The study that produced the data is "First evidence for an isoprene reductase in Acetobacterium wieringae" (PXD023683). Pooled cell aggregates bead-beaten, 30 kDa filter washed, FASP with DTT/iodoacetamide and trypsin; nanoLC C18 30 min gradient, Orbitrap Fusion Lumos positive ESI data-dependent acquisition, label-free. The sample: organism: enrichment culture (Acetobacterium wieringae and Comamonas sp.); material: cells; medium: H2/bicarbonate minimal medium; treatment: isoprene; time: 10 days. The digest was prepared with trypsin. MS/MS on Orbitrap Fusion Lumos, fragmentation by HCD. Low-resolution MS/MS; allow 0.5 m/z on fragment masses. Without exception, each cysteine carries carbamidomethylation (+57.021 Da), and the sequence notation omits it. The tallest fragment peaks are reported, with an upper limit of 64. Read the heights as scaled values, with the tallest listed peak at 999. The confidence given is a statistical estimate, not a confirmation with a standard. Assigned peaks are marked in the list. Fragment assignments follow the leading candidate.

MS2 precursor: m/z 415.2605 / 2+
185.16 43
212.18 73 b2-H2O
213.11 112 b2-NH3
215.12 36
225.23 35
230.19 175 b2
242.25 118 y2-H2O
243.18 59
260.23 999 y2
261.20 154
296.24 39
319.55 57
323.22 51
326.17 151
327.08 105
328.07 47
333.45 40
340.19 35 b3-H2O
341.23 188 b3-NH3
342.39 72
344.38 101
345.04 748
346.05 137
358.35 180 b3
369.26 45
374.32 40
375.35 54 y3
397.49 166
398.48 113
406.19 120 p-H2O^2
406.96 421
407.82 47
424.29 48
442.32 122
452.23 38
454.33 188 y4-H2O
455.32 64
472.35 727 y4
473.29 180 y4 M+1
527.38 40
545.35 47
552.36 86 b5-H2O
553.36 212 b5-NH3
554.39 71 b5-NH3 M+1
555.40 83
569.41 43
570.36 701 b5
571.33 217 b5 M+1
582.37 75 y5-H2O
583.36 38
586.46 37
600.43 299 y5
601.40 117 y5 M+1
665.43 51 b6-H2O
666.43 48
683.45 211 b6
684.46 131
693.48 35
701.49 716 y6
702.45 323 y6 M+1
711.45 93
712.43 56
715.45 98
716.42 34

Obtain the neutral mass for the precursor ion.
Multiplying (m/z − 1.00728) by 2 gives a neutral mass of 828.506 Da.

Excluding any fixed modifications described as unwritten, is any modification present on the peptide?
No, nothing to report.

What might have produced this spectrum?
KTKPDLK
Probability: 0.99

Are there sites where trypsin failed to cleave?
1, on the C-terminal side of K1.

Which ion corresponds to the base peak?
What appears at m/z 260.23 is y2, namely the last 2 residues (LK), charge 1+.

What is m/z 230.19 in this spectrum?
m/z 230.19 is due to b2, that is, the first 2 residues (KT), charge 1+.